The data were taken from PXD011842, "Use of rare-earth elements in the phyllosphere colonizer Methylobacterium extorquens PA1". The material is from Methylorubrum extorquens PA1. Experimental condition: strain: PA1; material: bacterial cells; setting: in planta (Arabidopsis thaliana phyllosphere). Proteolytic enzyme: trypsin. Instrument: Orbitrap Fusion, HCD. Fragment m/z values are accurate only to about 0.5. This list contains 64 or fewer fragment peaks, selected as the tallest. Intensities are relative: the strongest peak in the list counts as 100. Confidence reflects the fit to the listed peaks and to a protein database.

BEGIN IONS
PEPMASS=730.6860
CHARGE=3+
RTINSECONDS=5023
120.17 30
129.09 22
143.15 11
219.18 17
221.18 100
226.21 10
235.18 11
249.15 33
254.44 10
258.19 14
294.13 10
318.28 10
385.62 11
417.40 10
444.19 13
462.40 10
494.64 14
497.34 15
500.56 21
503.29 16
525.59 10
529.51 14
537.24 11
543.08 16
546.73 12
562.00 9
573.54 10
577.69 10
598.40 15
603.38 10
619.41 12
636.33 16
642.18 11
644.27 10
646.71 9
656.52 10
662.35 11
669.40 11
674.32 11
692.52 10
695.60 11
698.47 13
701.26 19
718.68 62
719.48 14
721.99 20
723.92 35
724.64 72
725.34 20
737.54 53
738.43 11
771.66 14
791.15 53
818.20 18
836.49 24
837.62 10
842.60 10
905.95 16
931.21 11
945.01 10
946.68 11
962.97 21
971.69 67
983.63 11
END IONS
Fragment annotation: 294.13 -> y2 +FK | 636.33 -> y5 +QDV | 737.54 -> y6 +T | 836.49 -> y7 +V | 983.63 -> y8 +F | 543.08 -> y9++ +T | 791.15 -> y14++ | 905.95 -> y16++ +DD | 971.69 -> y17++ +M | 249.15 -> b2 +TF | 129.09 -> y1-H2O | 221.18 -> a2 | 724.64 -> precursor-H2O+++ | 120.17 -> immonium F | 738.43 -> y6 M+1 | 837.62 -> y7 M+1
Sequences that fit:
- TFMDDPKAAETFVTQDVFK [0.99]
Modified residues: none
Formula: C99H148N22O32S
Calculated monoisotopic mass: 2189.0351 Da
Intensity explained: 45%
Bond coverage: 9 of 18
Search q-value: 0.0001
Precursor neutral mass: 2189.036 Da